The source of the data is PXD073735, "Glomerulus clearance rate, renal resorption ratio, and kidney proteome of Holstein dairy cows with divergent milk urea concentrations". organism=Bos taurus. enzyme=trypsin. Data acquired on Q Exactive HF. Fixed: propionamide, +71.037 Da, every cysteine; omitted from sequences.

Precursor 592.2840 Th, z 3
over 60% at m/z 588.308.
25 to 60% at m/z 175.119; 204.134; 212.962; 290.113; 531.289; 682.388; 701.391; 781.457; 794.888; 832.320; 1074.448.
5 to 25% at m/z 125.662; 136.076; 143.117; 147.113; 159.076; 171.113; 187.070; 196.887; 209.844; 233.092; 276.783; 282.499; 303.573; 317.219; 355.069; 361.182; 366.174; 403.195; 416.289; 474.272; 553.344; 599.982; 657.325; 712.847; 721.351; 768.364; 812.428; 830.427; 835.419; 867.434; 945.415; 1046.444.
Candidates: no reliable match